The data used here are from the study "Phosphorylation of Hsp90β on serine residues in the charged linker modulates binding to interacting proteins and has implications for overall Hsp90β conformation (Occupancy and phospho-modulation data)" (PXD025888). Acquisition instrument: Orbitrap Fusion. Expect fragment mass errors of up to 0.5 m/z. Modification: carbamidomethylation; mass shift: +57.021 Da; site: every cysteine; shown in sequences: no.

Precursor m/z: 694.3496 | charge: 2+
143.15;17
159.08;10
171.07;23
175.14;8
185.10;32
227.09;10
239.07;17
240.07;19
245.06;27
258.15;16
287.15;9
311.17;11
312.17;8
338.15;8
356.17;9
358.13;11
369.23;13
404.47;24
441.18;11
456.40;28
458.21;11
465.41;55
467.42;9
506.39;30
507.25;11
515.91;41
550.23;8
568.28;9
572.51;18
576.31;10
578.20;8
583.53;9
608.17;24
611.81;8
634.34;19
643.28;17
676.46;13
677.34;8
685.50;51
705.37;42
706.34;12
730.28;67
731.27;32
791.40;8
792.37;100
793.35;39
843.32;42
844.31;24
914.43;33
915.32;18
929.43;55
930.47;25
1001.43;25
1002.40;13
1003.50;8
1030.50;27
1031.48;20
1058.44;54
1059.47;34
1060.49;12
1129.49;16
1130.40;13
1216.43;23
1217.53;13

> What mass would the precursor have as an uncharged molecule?
Neutral mass: 1386.685 Da; formula: (m/z − 1.00728) × 2.

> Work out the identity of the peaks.
ion	m/z
y1	185.10
y3	369.23
y4	506.39
y5	634.34
y6	705.37
y7	792.37
y8	929.43
y8(2+)	465.41
y9	1030.50
y9(2+)	515.91
y10(2+)	572.51
b2	245.06
b3	358.13
b2-H2O	227.09
b4-H2O	441.18
b5-H2O	578.20
b9-H2O	1001.43
a5	568.28
p-H2O(2+)	685.50
y4+i	507.25
y6+i	706.34
y7+i	793.35
y8+i	930.47
y9+i	1031.48

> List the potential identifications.
EDITHSAQHALR[+10.0083] 0.99